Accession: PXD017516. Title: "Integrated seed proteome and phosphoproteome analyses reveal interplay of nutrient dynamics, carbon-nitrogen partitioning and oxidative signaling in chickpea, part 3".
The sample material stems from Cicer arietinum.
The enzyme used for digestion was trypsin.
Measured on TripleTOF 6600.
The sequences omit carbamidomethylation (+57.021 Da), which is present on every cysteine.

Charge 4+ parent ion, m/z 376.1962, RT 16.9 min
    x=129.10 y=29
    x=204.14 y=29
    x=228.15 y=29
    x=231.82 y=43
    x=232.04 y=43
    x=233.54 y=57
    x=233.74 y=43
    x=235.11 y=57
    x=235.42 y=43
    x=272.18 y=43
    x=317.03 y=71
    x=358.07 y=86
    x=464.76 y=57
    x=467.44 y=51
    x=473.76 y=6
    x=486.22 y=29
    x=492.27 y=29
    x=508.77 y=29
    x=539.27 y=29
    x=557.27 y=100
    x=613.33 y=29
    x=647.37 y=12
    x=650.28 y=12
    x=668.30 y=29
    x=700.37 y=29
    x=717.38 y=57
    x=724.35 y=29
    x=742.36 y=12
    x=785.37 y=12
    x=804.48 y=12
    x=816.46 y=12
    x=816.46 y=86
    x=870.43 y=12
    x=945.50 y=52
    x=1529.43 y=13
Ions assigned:
b5 557.27
y6 717.38
y8 945.50
y2 204.14
b2 228.15
y9^2+ 508.77
b5-18 539.27
b6-18 668.30
y6-17 700.37
b7 785.37
y7 816.46
Candidate: AREEAEVLRDEGK
Probability: 0.99
Modifications: none
Molecular formula: C61H104N20O24
Mass error: +1.6 ppm
Intensity explained: 31%
Bonds covered: 6 of 12
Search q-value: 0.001
Protein match: Uncharacterized protein LOC101512574 (LOC101512574, A0A1S2XDF2)
Species: Cicer arietinum
Precursor neutral mass: 1500.756 Da
Order not shown by the fragments: A1-R2, L8-E11, G12-K13